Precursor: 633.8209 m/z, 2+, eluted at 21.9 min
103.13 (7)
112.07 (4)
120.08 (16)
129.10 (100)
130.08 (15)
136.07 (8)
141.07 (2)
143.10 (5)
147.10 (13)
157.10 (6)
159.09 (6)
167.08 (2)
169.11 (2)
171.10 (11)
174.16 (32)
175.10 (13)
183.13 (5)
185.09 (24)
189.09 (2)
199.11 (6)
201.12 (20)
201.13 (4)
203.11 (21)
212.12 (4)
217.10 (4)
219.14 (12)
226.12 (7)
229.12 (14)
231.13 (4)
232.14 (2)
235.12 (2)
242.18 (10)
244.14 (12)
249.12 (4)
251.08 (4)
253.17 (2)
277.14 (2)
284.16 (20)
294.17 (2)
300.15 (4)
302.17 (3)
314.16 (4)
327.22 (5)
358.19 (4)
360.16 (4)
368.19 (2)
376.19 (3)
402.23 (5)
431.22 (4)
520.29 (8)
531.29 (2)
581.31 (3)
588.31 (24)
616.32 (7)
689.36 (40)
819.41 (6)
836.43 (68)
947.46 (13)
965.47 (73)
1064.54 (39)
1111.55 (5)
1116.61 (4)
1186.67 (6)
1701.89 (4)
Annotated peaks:
531.29 y4
588.31 y5
689.36 y6
836.43 y7
965.47 y8
1064.54 y9
203.11 b2
302.17 b3
431.22 b4
819.41 y7-17
947.46 y8-18
185.09 b2-18
376.19 int VEF
Peptide matches:
1. TTVEFTGENLR, 0.99
Monoisotopic mass: 1265.6252 Da
Intensity explained: 41%
Bond coverage: 6 of 10
Residues whose order the peaks leave open: E8-R11

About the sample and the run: The proteins had been digested by trypsin.